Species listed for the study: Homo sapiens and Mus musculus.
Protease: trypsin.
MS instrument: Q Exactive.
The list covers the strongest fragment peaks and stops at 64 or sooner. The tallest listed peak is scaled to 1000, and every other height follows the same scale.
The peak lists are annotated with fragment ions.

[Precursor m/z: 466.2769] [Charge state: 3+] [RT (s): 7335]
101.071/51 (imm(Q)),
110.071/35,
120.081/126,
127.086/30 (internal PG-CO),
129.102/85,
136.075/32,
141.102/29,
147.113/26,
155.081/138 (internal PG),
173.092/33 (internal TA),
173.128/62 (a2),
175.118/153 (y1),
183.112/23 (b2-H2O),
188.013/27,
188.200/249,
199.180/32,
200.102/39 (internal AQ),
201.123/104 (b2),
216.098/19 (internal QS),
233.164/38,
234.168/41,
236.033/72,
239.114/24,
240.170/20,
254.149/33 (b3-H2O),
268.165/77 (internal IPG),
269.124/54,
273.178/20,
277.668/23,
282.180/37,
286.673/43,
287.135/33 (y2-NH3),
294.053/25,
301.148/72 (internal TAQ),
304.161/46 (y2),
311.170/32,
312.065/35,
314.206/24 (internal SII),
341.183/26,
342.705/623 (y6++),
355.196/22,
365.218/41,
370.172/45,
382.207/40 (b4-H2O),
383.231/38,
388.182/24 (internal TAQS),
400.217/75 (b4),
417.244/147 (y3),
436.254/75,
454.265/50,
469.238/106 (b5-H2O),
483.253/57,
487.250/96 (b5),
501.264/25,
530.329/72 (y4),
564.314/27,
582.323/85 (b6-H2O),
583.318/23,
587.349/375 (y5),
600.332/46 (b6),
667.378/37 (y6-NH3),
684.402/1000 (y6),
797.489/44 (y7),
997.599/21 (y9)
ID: VTAQSIIPGILER
Est. probability: 99%
Modified residues: none; Chemical formula: C62H109N17O19; Calculated mass: 1395.8086 Da; Intensity explained: 71%; Order not fixed by the main ion series: V1-T2, A3-Q4